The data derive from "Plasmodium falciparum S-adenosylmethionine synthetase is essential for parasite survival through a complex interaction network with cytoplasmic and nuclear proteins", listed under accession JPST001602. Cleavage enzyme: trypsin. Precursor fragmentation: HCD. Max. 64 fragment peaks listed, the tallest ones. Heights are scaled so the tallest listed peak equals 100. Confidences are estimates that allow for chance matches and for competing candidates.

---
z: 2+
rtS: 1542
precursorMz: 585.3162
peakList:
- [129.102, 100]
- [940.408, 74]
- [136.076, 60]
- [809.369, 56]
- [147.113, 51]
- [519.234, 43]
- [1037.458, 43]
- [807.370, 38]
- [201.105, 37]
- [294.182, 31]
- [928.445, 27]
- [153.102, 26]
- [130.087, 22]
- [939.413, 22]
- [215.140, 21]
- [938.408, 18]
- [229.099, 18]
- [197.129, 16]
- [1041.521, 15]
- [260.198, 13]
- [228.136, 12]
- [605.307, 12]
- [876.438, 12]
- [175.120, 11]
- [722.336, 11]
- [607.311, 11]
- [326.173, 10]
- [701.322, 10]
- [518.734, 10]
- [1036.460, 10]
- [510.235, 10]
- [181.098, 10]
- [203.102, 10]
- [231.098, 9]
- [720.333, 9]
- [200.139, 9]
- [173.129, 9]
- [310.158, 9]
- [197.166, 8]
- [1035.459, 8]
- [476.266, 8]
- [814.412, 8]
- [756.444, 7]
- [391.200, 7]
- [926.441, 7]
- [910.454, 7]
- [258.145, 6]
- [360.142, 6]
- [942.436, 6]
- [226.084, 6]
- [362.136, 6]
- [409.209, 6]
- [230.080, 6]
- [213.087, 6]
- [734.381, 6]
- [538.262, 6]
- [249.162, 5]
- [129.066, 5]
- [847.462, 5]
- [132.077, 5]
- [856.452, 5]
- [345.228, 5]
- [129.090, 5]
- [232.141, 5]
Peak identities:
y1	147.113
y2	294.182
y3	409.209
y5	701.322
y6	814.412
y7	928.445
y8	1041.521
b7	876.438
y1-H2O	129.102
y1-NH3	130.087
y3-H2O	391.200
Imm-Y	136.076
Peptide: KINLYEDFK
Chance of being right: 0.99
Alternative assignments: none
Modified residues: none | Error: +4.3 ppm | Explained intensity: 32% | Measured neutral mass: 1168.618 Da | Stretches of unproven order: Y5-E6
Probably co-isolated: MPMSDEMLGR/2 at m/z 583.76, with y1 175.120, b2 229.099, y2 232.141, b3 360.142, y4 476.266, y5 605.307, y6 720.333, y7 807.370, y8 938.408, y9 1035.459